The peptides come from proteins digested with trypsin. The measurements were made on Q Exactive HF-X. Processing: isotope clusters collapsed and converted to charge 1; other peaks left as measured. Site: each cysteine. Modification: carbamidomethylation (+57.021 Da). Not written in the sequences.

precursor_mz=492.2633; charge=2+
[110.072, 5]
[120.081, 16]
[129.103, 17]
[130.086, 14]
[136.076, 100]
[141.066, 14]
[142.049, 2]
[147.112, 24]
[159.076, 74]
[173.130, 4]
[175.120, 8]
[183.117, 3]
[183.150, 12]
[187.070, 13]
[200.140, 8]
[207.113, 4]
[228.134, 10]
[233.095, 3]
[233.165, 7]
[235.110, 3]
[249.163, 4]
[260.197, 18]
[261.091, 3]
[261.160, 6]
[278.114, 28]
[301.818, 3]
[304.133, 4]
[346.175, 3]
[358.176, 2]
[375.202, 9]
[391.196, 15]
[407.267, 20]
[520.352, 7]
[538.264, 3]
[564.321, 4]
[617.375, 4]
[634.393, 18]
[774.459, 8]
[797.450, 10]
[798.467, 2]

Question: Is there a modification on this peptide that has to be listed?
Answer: Negative.

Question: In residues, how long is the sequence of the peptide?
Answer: It contains 8 residues.

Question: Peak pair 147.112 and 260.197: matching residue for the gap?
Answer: Observed 113.085, residue mass 113.084, matched to leucine or isoleucine (L/I).

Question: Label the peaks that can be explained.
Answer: 147.112 y1, 260.197 y2, 407.267 y3, 520.352 y4, 634.393 y5, 797.450 y6, 187.070 b2, 129.103 y1-H2O, 130.086 y1-NH3, 617.375 y5-NH3, 159.076 a2, 200.140 int. NI-CO, 207.113 int. AY-CO, 228.134 int. NI, 233.165 int. IF-CO, 235.110 int. AY, 261.160 int. IF, 278.114 int. YN, 375.202 int. NIF, 391.196 int. YNI, 538.264 int. YNIF, 120.081 imm F, 136.076 imm Y

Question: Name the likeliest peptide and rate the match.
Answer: DAYNIFLK
ID confidence: confident, 99%

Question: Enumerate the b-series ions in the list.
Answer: b2.

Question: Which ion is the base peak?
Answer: Assignment for m/z 136.076: imm Y, i.e. the immonium ion of tyrosine.

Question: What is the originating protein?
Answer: Leucine-rich PPR motif-containing protein, mitochondrial (Lrpprc, Q5SGE0), residues 1049 to 1056.

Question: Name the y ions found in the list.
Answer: y1, y2, y3, y4, y5 and y6.